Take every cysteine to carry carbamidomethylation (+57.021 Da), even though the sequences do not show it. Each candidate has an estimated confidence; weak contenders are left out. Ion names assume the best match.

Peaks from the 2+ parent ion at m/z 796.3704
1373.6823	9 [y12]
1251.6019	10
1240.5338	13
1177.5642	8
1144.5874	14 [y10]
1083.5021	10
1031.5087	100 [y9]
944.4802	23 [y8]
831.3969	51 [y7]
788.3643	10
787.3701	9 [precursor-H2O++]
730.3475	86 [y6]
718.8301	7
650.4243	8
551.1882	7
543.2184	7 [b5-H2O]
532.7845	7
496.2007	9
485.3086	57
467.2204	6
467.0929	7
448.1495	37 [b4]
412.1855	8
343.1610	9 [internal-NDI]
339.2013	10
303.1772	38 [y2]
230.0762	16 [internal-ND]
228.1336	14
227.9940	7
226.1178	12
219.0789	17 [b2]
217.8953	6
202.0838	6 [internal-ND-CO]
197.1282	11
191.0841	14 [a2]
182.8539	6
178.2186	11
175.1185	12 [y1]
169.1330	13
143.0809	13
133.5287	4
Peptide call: SMNDISLTPNTDQR (confidence 99%)
PTMs: none; Elemental formula: C63H106N20O26S; Calculated monoisotopic mass: 1590.7308 Da; Mass error: -2.8 ppm; Share of listed intensity explained: 62%; Protein match: Electrogenic sodium bicarbonate cotransporter 4 (SLC4A5, Q9BY07); Residues: 277-290; Neutral mass: 1590.726 Da

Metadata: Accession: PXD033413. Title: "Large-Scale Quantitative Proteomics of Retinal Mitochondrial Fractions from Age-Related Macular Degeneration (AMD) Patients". Species sampled: Homo sapiens. The sample: material: retinal pigment epithelium, organelle-enriched fraction; clinical group: no AMD (Minnesota Grading System stage 1). Peptides were generated by digestion with trypsin. Instrument for these spectra: Orbitrap Fusion Lumos.